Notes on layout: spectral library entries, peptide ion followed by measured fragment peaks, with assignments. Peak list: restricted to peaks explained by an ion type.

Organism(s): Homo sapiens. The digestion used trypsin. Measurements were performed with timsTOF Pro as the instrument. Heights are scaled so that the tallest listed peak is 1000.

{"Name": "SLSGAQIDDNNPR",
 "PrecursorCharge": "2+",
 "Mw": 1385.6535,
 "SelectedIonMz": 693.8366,
 "ms2": [[257.123,28,"internal GAQ"],[272.174,44,"y(2)"],[288.158,22,"b(3)"],[327.167,23,"b(4)-H2O"],[344.155,31,"internal SGAQ"],[386.213,32,"y(3)"],[388.215,50,"a(5)"],[398.203,37,"b(5)-H2O"],[416.214,85,"b(5)"],[477.223,157,"y(8)-H2O 2+"],[486.230,39,"y(8) 2+"],[500.257,134,"y(4)"],[526.260,97,"b(6)-H2O"],[541.745,42,"y(10)-NH3 2+"],[544.272,157,"b(6)"],[584.774,29,"y(11)-H2O 2+"],[585.263,42,"y(11)-NH3 2+"],[593.780,69,"y(11) 2+"],[615.283,307,"y(5)"],[629.358,39,"a(7)"],[657.356,73,"b(7)"],[684.835,70,"parent-H2O 2+"],[713.283,45,"y(6)-NH3"],[730.312,1000,"y(6)"],[826.362,41,"y(7)-NH3"],[843.392,736,"y(7)"],[954.438,93,"y(8)-NH3"],[971.451,522,"y(8)"],[1042.493,81,"y(9)"],[1099.513,224,"y(10)"],[1168.518,29,"y(11)-H2O"],[1169.513,74,"y(11)-NH3"],[1186.539,347,"y(11)"]]}
Posterior probability: 0.99

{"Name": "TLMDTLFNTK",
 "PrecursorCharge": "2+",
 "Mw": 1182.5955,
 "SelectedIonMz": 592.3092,
 "ms2": [[215.143,61,"b(2)"],[348.121,128,"internal MDT"],[362.200,129,"y(3)"],[443.200,116,"b(4)-H2O"],[485.239,69,"y(8) 2+"],[492.248,48,"y(4)-NH3"],[509.270,270,"y(4)"],[562.247,47,"b(5)"],[622.358,172,"y(5)"],[675.350,31,"b(6)"],[705.383,56,"y(6)-H2O"],[723.399,156,"y(6)"],[820.416,69,"y(7)-H2O"],[838.427,542,"y(7)"],[951.451,97,"y(8)-H2O"],[969.470,1000,"y(8)"]]}
Posterior probability: 0.99

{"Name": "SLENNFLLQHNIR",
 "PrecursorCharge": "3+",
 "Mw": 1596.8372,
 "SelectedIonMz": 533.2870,
 "ms2": [[340.128,88,"internal ENN-H2O"],[358.138,108,"internal ENN"],[376.164,134,"internal NNF"],[390.724,69,"y(6) 2+"],[402.251,120,"y(3)"],[493.249,112,"internal LQHN"],[520.802,158,"y(8) 2+"],[522.276,51,"y(4)-NH3"],[539.306,523,"y(4)"],[577.819,57,"y(9) 2+"],[634.850,183,"y(10) 2+"],[650.339,98,"y(5)-NH3"],[667.363,1000,"y(5)"],[687.309,54,"b(6)-H2O"],[688.281,68,"b(6)-NH3"],[690.862,156,"y(11)-NH3 2+"],[699.367,151,"y(11) 2+"],[699.875,213,"y(11) 2+ isotope"],[755.914,53,"y(12) 2+"],[763.431,140,"y(6)-NH3"],[780.448,572,"y(6)"],[876.509,70,"y(7)-NH3"],[893.530,602,"y(7)"],[1040.609,70,"y(8)"]]}
Posterior probability: 0.99

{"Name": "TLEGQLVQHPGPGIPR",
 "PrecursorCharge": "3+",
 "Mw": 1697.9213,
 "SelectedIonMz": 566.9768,
 "ms2": [[215.142,55,"b(2)"],[270.172,33,"y(5) 2+"],[272.173,45,"y(2)"],[297.118,60,"internal EGQ-H2O"],[315.129,118,"internal EGQ"],[341.220,75,"internal QLV"],[365.196,62,"internal VQH"],[529.298,101,"y(10) 2+"],[539.329,119,"y(5)"],[596.351,144,"y(6)"],[624.346,44,"b(6)-H2O"],[642.357,33,"b(6)"],[669.871,36,"y(13)-NH3 2+"],[678.386,113,"y(13) 2+"],[678.884,137,"y(13) 2+ isotope"],[693.405,1000,"y(7)"],[734.399,49,"y(14)-NH3 2+"],[741.422,50,"b(7)"],[742.904,94,"y(14) 2+"],[743.403,120,"y(14) 2+ isotope"],[799.433,52,"y(15) 2+"],[830.464,203,"y(8)"],[958.523,199,"y(9)"],[988.513,58,"b(9)-H2O"],[1057.589,66,"y(10)"],[1170.688,44,"y(11)"]]}
Posterior probability: 0.99

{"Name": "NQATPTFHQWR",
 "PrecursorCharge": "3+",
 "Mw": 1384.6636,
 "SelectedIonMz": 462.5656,
 "ms2": [[225.102,81,"b(2)-H2O"],[361.196,252,"y(2)"],[387.202,173,"y(5) 2+"],[437.720,82,"y(6) 2+"],[477.238,63,"y(7)-H2O 2+"],[486.247,214,"y(7) 2+"],[489.255,489,"y(3)"],[514.239,113,"internal TFHQ"],[536.768,125,"y(8) 2+"],[626.315,1000,"y(4)"],[756.362,65,"y(5)-NH3"],[773.387,406,"y(5)"],[874.436,304,"y(6)"],[971.481,275,"y(7)"]]}
Posterior probability: 0.99

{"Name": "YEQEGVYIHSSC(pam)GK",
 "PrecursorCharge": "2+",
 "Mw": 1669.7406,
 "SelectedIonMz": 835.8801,
 "ms2": [[262.087,135,"internal SC(pam)"],[293.112,120,"b(2)"],[378.184,115,"y(3)"],[393.176,117,"a(3)"],[414.202,102,"internal QEGV"],[421.173,86,"b(3)"],[532.203,110,"b(4)-H2O"],[550.212,182,"b(4)"],[552.249,583,"y(5)"],[579.241,85,"a(5)"],[595.263,84,"b(10)-NH3 2+"],[607.234,166,"b(5)"],[616.792,101,"y(11)-H2O 2+"],[671.298,96,"y(6)-H2O"],[680.821,190,"y(12)-H2O 2+"],[681.322,524,"y(12)-NH3 2+"],[688.292,92,"b(6)-H2O"],[689.290,104,"b(6)-NH3"],[689.308,461,"y(6)"],[689.828,664,"y(12) 2+"],[706.305,384,"b(6)"],[745.348,84,"y(13)-H2O 2+"],[754.348,220,"y(13) 2+"],[802.383,348,"y(7)"],[826.877,105,"parent-H2O 2+"],[827.360,179,"parent-NH3 2+"],[965.449,1000,"y(8)"],[1064.518,97,"y(9)"],[1102.474,114,"b(9)-NH3"],[1121.540,475,"y(10)"],[1250.587,333,"y(11)"],[1378.645,125,"y(12)"],[1449.608,122,"b(12)-H2O"]]}
Posterior probability: 0.99